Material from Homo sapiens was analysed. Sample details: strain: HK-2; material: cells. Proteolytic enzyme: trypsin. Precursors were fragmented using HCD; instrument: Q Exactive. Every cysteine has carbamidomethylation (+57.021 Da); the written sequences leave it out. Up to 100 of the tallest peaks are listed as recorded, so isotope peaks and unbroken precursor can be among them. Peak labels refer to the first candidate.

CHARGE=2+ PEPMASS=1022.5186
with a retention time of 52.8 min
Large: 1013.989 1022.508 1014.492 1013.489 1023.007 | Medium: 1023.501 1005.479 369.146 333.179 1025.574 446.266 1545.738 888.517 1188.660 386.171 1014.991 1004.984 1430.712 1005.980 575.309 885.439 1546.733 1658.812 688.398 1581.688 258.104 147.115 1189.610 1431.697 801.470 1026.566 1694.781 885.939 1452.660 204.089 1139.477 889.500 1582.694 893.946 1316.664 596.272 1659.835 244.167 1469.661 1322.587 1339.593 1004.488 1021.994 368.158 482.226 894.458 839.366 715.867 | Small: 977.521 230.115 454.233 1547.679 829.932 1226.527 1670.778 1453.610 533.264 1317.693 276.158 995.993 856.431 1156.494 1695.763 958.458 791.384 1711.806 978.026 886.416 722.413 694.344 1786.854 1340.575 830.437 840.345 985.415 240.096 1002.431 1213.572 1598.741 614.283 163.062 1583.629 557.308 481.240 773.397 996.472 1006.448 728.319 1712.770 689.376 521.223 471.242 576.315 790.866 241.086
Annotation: p-NH3++ 1013.989; p++ 1022.508; p-NH3++ iso1 1014.492; p-H2O++ 1013.489; p++ iso1 1023.007; p++ iso2 1023.501; b3-NH3 369.146; y3 333.179; y9 1025.574; y4 446.266; y13 1545.738; y8 888.517; b3 386.171; p-NH3++ iso2 1014.991; y12 1430.712; y5 575.309; y15-NH3++ 885.439; y13 iso1 1546.733; y14 1658.812; y6 688.398; b13-NH3 1581.688; b2 258.104; y1 147.115; y7 801.470; b14-NH3 1694.781; y15-NH3++ iso1 885.939; b12-NH3 1452.660; b9-NH3 1139.477; b13-NH3 iso1 1582.694; y15++ 893.946; y11 1316.664; b5-H2O 596.272; b11-NH3 1339.593; b3-H2O 368.158; b4-NH3 482.226; b7-NH3 839.366; y12++ 715.867; a2 230.115; y14++ 829.932; b10-NH3 1226.527; y2 276.158; b14++ 856.431; b9 1156.494; y16++ 958.458; b14 1711.806; y14++ iso1 830.437; b2-H2O 240.096; b8-NH3 1002.431; b13 1598.741; b5 614.283; b4-H2O 481.240; b6 728.319; y5 iso1 576.315; b13-H2O++ 790.866; b2-NH3 241.086
Call: QEQIDNQYHSLLELGEK - almost certain, 99%
Mods: none
Calculated mass: 2042.9909 Da
Precursor error: +15.5 ppm
Share of listed intensity explained: 75%
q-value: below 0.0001
Species: Homo sapiens
Observed mass: 2043.023 Da
Order not shown by the fragments: Q7-Y8